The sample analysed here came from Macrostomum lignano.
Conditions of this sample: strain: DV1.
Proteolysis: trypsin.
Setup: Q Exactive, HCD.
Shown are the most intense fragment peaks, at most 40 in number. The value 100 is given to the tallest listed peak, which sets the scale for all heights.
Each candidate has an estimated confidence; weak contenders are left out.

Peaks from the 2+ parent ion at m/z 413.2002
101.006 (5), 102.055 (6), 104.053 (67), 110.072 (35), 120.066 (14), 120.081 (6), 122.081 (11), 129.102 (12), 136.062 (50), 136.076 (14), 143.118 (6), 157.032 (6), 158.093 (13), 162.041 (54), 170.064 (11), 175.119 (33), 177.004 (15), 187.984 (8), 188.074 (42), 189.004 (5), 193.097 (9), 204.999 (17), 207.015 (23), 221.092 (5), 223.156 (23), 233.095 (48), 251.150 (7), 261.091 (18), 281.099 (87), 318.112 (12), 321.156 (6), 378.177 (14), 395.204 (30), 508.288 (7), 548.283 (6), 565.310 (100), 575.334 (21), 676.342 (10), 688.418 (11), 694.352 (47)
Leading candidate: MEGIGYR [high]
Modified residues: none
Chemical formula: C35H56N10O11S
Precursor mass error: +0.9 ppm
Share of listed intensity explained: 49%
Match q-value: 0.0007
Interpreted peaks: 175.119 is y1 +R, 395.204 is y3 +GY, 508.288 is y4 +I, 565.310 is y5 +G, 694.352 is y6 +E, 261.091 is b2 +ME, 318.112 is b3 +G, 158.093 is y1-NH3, 321.156 is y2-NH3, 378.177 is y3-NH3, 548.283 is y5-NH3, 676.342 is y6-H2O, 233.095 is a2, 193.097 is int GY-CO, 221.092 is int GY, 102.055 is Imm-E, 104.053 is Imm-M, 136.076 is Imm-Y